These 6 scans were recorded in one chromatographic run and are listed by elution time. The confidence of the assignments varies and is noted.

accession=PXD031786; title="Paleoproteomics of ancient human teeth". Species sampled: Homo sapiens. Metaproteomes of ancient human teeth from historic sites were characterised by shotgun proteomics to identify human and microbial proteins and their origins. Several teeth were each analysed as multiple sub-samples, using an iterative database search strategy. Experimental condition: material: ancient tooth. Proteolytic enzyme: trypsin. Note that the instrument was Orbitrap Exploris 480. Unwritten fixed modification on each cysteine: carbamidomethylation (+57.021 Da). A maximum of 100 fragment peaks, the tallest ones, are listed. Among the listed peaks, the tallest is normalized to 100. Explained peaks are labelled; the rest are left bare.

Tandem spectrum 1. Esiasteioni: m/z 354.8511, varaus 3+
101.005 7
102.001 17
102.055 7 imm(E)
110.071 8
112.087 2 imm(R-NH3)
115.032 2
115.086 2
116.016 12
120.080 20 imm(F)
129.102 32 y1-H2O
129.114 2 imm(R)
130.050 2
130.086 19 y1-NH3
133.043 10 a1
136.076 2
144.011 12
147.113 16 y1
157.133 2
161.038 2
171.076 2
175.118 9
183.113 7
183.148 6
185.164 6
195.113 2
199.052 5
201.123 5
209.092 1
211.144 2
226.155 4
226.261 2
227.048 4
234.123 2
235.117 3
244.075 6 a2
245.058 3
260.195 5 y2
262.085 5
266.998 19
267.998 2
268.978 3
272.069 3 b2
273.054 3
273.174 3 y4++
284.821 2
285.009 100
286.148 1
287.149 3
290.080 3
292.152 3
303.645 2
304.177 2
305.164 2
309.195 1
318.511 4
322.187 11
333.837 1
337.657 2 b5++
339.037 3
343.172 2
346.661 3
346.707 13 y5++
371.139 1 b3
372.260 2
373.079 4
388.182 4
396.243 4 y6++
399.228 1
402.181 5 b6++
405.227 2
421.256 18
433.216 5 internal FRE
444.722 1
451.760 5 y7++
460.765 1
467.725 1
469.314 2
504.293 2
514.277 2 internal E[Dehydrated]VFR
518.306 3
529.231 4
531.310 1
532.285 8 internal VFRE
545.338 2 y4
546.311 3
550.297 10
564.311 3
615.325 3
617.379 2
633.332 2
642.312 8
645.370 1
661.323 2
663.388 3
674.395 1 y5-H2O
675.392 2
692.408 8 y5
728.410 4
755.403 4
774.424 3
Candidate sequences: {"CE[Dehydrated]VFRELK": "85%"}

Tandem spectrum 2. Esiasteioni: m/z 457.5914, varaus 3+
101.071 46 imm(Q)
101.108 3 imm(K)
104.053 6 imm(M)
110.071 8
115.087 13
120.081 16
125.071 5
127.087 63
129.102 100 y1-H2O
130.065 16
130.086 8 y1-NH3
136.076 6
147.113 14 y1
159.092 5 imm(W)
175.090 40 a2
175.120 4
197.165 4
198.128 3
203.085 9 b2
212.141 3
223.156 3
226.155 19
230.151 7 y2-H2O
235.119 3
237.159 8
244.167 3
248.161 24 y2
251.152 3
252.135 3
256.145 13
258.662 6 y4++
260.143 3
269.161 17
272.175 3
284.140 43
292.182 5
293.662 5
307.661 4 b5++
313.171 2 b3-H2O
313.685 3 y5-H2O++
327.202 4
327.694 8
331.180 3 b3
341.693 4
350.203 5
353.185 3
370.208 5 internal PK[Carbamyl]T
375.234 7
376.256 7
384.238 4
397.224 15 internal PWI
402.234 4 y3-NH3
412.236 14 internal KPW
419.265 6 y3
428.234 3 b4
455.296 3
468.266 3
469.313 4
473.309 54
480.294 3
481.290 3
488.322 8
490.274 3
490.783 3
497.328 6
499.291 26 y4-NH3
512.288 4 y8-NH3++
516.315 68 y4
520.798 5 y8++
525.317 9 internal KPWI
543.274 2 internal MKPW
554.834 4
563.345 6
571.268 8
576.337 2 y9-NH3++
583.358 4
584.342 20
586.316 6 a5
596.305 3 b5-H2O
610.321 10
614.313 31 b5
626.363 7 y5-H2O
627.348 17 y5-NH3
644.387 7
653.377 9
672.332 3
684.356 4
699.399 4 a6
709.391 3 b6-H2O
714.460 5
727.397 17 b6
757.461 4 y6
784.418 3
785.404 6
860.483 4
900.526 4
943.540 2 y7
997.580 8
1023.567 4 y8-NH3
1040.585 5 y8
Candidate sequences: {"AMKPWIQPK[Carbamyl]TK": "90%"}

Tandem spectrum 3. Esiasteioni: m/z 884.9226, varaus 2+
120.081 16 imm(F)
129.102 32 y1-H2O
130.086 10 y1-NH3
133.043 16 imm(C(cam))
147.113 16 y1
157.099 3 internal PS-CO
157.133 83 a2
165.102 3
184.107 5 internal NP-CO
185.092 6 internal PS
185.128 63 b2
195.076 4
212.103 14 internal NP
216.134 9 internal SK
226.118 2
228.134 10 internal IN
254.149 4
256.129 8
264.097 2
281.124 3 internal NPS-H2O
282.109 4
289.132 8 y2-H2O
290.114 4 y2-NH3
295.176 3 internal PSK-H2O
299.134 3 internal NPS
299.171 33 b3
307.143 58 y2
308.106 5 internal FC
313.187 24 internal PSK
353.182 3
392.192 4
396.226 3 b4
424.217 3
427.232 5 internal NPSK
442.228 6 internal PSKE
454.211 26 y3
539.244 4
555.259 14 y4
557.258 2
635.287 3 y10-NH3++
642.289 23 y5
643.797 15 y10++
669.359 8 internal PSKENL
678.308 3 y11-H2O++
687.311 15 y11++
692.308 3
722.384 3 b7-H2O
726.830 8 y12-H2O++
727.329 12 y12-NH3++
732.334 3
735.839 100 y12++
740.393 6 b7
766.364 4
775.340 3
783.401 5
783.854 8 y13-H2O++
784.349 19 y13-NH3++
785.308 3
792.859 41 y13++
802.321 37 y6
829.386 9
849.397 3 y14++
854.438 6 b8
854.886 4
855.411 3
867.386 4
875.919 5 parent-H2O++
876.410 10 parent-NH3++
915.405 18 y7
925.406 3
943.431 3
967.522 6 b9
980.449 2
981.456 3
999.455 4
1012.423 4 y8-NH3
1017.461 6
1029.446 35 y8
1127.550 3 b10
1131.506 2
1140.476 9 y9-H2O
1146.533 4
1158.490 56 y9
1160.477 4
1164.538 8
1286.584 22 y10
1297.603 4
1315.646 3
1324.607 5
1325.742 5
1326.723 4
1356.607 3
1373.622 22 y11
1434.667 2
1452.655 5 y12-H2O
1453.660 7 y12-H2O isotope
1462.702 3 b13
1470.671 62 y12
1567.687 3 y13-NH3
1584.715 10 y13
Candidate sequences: {"AINPSKENLCSTFCK": "99%"}

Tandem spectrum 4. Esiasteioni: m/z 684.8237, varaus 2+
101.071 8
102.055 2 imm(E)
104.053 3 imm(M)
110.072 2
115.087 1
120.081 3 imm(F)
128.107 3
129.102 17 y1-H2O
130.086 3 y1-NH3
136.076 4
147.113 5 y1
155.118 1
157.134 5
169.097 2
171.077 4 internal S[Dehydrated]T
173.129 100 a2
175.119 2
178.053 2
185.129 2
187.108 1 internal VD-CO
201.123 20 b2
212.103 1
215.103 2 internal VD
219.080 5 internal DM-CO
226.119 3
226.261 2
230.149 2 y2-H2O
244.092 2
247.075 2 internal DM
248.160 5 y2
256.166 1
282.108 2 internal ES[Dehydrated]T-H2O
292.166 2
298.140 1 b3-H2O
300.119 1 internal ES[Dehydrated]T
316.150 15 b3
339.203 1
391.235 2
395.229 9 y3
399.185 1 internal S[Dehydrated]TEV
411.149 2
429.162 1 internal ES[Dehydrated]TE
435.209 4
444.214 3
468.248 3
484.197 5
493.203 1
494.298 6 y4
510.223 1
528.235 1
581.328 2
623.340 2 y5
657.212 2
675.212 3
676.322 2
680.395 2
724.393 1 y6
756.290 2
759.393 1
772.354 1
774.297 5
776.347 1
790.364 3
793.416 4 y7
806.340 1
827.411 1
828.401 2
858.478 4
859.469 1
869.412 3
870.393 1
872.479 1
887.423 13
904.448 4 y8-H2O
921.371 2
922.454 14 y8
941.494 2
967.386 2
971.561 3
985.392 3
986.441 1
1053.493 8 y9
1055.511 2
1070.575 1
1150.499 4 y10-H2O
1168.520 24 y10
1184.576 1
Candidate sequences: {"TVDMES[Dehydrated]TEVFTK": "60%", "TVDME[Dehydrated]STEVFTK": "20%", "TVDMEST[Dehydrated]EVFTK": "5%"}

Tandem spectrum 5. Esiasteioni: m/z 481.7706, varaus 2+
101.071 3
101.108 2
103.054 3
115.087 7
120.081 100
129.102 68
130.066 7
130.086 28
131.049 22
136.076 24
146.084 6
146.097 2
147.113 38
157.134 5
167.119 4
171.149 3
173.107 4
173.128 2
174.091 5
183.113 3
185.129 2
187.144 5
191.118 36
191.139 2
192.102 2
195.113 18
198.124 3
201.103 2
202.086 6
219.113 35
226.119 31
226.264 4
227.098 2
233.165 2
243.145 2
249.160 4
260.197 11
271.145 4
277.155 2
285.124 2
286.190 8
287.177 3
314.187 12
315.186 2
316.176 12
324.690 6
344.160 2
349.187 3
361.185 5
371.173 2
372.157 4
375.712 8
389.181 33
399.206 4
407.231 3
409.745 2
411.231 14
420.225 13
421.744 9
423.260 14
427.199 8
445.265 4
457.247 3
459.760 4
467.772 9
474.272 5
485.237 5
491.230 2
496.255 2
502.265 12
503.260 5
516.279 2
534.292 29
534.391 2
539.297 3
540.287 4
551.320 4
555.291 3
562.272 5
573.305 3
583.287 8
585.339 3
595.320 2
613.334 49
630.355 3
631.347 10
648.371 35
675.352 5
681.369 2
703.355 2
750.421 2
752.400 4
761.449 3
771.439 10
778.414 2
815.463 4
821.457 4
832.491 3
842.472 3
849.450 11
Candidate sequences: no reliable match

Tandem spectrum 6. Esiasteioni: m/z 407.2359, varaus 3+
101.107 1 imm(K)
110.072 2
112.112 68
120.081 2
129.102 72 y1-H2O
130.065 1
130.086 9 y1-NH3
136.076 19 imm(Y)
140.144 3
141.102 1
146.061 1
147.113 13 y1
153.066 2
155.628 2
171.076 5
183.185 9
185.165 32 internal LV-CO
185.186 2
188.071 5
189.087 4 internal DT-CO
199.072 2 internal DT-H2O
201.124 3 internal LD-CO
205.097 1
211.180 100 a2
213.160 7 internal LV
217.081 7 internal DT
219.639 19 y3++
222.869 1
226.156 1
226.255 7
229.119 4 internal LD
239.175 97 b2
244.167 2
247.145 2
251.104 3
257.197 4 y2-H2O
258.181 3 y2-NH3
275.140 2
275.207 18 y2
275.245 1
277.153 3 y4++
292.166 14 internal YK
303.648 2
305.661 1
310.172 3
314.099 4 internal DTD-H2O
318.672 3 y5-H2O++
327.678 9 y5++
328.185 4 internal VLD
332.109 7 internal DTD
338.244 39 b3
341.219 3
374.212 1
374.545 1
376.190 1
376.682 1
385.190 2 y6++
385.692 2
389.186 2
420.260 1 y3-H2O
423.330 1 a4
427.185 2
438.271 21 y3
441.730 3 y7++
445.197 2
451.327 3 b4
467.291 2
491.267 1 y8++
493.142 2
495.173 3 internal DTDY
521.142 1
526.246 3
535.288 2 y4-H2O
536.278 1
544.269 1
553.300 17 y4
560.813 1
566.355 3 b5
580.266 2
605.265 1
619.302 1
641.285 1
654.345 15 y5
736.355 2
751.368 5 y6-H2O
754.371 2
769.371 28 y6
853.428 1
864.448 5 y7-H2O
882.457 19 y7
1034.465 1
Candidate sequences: {"[Delta:H(2)C(2)]-VLVLDTDYKK": "85%"}